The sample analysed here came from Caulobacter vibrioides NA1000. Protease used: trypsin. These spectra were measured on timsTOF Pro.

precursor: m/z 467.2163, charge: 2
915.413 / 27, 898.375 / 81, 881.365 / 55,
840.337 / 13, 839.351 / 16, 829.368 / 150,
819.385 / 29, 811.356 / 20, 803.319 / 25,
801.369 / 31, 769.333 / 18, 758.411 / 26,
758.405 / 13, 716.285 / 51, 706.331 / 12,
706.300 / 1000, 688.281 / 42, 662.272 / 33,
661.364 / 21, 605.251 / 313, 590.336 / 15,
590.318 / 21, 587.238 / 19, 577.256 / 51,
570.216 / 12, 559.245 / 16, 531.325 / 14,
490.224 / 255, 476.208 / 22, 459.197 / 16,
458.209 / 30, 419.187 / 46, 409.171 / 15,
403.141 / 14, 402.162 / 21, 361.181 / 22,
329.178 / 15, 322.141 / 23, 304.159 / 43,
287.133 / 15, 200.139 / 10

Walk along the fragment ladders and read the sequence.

The uncharged mass of the precursor at m/z 467.2163 (2+) is 932.418 Da.

y fragments, read from the C-terminus, starting with one water and one proton (19.018):
y2 304.159: +285.141 = a mass that would fit E + R, or V + W
y3 419.187: +115.028 = D
y4 490.224: +71.037 = A
y5 605.251: +115.027 = D
y6 706.300: +101.049 = T
y7 819.385: +113.085 = L/I
Delta (MH+ - last y): 114.04 = N

Putting the steps together: NLTDAD(285.141 Da). This is not a full sequence. Mass does not tell L from I, so L stands for either.

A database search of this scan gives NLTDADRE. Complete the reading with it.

285.141: RE, 285.144 by calculation
Total: 932.420 Da calculated, 932.418 Da from the precursor.

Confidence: 99%
Annotated peaks: 304.159 y2+, 419.187 y3+, 490.224 y4+, 605.251 y5+, 706.300 y6+, 819.385 y7+, 329.178 b3+, 287.133 y2-NH3+, 402.162 y3-NH3+, 587.238 y5-H2O+, 688.281 y6-H2O+, 801.369 y7-H2O+, 769.333 b7-NH3+, 200.139 a2+, 458.209 precursor-H2O++, 403.141 TDAD internal